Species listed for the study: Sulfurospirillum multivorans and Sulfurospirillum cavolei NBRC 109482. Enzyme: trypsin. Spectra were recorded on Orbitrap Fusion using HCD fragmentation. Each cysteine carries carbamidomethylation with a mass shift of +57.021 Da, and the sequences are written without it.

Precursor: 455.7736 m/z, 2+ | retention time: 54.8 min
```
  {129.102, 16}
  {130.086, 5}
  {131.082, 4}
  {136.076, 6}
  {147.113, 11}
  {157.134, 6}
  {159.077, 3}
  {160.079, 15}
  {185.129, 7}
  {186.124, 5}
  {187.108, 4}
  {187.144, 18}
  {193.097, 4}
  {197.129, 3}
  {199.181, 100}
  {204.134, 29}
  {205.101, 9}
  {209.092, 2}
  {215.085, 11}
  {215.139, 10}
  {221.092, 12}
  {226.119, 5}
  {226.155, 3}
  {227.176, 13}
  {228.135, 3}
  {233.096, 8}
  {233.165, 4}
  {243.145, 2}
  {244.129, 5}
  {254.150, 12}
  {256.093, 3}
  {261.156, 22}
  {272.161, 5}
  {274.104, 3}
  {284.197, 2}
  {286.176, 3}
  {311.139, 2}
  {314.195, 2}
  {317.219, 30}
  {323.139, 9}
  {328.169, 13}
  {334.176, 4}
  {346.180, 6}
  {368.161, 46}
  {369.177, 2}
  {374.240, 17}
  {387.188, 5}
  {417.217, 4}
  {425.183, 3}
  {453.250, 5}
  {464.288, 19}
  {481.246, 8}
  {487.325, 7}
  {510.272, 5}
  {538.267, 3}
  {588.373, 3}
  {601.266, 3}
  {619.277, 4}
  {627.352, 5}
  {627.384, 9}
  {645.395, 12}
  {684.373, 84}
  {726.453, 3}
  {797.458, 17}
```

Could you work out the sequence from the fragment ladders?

Precursor: m/z 455.7736; charge: 2+; neutral mass: 909.533 Da.

Series: y; read from: C-terminus; start: water plus a proton (19.018):
y1 147.113: +128.095 = K
y2 204.134: +57.021 = G
y3 317.219: +113.085 = L/I
y4 464.288: +147.069 = F
y5 627.352: +163.064 = Y
y6 684.373: +57.021 = G
y7 797.458: +113.085 = L/I
From the last y ion to the intact peptide (MH+): 113.08 = L/I

b ions read from the N-terminal end; the starting point is a proton (1.007):
b2 227.176: +226.169 = a mass that would fit L/I + L/I
b3 284.197: +57.021 = G

The match is the peptide LIGYFLGK. Its calculated mass is 909.532 Da. The steps do not tell L from I, so the letters chosen there are not shown by the ladders.

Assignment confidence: 0.99
Annotated peaks: 129.102: y1-H2O, 130.086: y1-NH3, 136.076: immonium Y, 147.113: y1, 186.124: y2-H2O, 187.108: y2-NH3, 193.097: internal GY-CO, 199.181: a2, 204.134: y2, 221.092: internal GY, 227.176: b2, 284.197: b3, 311.139: internal YF, 317.219: y3, 334.176: y6-NH3++, 368.161: internal GYF, 464.288: y4, 481.246: internal IGYF, 627.352: y5, 684.373: y6, 797.458: y7